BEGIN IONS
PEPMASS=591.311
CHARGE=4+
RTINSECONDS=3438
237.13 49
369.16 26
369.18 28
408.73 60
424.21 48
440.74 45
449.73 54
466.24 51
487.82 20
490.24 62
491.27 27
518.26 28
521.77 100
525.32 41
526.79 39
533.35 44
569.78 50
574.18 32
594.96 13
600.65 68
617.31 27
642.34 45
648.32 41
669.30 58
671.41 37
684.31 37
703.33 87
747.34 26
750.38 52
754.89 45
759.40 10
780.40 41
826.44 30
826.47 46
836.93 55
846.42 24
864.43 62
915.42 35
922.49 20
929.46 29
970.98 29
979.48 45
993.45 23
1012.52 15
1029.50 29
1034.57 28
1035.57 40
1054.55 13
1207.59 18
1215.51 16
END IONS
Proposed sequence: KYLKSDEDVEILNIHGEGFR (prob. 0.90)
Modified residues: none; Share of listed intensity explained: 27%; Backbone bonds with an ion: 6 of 19; Protein: DNA-binding response regulator, OmpR family, contains REC and winged-helix (WHTH) domain (SAMN05444388_104116, A0A1M5MBT7); Position in protein: 210-229; Protein's organism: Flavobacterium johnsoniae; Neutral mass: 2361.215 Da; Stretches of unproven order: K1-K4, S5-E7, V9-E10, N13-R20
Fragment ions: 929.46 [y8] | 521.77 [y9²⁺] | 915.42 [y16²⁺] | 533.35 [b4] | 864.43 [b7] | 979.48 [b8] | 490.24 [b8²⁺] | 1207.59 [b10] | 684.31 [y6-H2O] | 970.98 [y17-NH3²⁺] | 846.42 [b7-H2O] | 424.21 [b7-NH3²⁺]

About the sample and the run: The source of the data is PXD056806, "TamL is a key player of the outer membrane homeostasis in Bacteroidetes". The sample was taken from Flavobacterium johnsoniae. Experimental condition: medium: CYE medium. The protease used was trypsin. Instrument: timsTOF Pro.